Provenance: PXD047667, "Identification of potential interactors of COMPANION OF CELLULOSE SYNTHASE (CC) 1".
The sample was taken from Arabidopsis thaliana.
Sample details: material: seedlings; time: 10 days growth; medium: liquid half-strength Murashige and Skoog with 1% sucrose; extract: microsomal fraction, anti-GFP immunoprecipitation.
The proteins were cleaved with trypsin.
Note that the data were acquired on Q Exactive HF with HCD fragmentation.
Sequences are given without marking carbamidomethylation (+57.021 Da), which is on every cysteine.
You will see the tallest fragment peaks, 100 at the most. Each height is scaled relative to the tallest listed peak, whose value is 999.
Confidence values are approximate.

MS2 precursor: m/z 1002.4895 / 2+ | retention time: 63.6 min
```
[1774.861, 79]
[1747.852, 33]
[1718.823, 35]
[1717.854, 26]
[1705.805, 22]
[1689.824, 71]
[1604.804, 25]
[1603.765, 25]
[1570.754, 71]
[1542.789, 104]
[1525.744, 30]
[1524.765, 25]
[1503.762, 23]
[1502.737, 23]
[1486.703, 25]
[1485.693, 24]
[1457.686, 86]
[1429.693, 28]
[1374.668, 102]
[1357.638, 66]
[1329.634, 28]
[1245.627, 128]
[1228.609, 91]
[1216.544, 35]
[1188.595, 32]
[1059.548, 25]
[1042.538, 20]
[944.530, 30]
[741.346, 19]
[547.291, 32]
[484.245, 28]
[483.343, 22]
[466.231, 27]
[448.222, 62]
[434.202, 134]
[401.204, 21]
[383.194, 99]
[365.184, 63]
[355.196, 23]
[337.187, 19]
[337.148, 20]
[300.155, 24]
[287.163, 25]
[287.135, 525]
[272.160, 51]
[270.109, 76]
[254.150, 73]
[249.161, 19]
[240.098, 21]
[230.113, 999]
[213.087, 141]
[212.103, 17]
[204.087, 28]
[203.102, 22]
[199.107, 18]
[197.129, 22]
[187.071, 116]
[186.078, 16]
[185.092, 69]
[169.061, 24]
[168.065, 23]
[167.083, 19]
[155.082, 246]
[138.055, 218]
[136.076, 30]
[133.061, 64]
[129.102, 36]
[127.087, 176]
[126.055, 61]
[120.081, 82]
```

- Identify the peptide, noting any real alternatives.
  EGLTTQEGEDRIQIFGPN
P(correct): 99%
Other candidates: none

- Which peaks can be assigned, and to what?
  230.113: y2 | 287.135: y3 | 155.082: int. GP | 127.087: int. GP-CO | 213.087: y2-NH3 | 434.202: y4 | 1245.627: y11 | 187.071: b2 | 1374.668: y12 | 383.194: b4-H2O | 1228.609: y11-NH3 | 1457.686: b13 | 120.081: F immonium | 1774.861: b16 | 270.109: y3-NH3 | 1570.754: b14 | 185.092: int. TT-H2O | 1357.638: y12-NH3 | 133.061: y1 | 272.160: a3 | 1216.544: b11 | 547.291: y5 | 1188.595: y10 | 944.530: y8 | 484.245: b5-H2O | 1429.693: a13 | 1329.634: b12 | 1717.854: b15 | 1603.765: y14 | 1059.548: y9 | 1486.703: y13-NH3 13C | 300.155: b3 | 169.061: b2-H2O | 1485.693: y13-NH3 | 1502.737: y13 | 203.102: int. TT | 401.204: b4 | 1042.538: y9-NH3 | 741.346: b7-H2O | 212.103: y2-H2O

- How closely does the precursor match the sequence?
  The theoretical value, m/z 1002.4871, yields a relative error of +2.4 ppm.

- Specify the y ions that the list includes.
  y1, y2, y3, y4, y5, y8, y9, y10, y11, y12, y13 and y14.